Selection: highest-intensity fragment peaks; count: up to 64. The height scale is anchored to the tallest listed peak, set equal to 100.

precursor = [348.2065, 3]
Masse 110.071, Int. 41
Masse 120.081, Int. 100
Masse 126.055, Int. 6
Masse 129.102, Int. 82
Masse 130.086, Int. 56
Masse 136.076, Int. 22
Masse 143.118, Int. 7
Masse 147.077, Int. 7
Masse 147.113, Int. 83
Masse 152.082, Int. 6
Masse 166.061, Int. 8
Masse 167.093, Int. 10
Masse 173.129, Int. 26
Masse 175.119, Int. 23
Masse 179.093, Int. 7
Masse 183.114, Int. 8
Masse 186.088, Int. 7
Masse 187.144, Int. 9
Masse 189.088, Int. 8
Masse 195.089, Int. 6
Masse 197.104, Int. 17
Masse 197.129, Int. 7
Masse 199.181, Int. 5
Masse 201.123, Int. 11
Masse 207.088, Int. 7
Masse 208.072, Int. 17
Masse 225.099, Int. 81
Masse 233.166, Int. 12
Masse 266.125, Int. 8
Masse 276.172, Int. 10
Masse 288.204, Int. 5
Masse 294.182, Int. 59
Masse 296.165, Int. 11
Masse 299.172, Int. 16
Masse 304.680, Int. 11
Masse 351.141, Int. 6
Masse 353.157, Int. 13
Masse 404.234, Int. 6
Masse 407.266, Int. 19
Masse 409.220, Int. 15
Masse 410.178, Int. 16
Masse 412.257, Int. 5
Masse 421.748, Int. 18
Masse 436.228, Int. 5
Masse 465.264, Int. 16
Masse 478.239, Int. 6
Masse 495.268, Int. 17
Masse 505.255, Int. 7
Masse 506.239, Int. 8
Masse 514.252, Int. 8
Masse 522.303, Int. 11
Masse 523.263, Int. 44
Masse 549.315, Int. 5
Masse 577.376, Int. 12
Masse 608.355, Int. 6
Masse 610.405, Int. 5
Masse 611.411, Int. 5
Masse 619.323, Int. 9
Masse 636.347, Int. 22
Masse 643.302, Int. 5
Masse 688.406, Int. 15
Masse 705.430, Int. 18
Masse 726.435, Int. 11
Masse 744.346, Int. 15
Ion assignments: 147.11 is y1 +K | 407.27 is y3 +FL | 409.22 is b4 | 522.30 is b5 +L | 636.35 is b6 +N | 129.10 is y1-H2O | 130.09 is y1-NH3 | 619.32 is b6-NH3 | 608.36 is a6 | 110.07 is imm H | 120.08 is imm F
Rank 1: AHSILNFLK
Certainty: 85%
Runners-up: AHSILNLFK 10%
Modifications: none | Calculated mass: 1041.5971 Da | Precursor mass error: +0.5 ppm | Explained intensity: 39% | Bonds covered: 4 of 8 | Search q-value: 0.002 | Precursor neutral mass: 1041.598 Da | Residues whose order the peaks leave open: A1-I4, F7-L8

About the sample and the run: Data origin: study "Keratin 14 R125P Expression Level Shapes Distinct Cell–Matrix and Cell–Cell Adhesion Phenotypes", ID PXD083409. This one is from Homo sapiens. Conditions of this sample: material: integrin adhesion complexes from keratinocytes; time: 72 h culture; extract: DTBP-crosslinked integrin adhesion complex isolation, in-gel trypsin digestion. Proteins were digested with trypsin. The mass spectrometer used for acquisition was Q Exactive HF.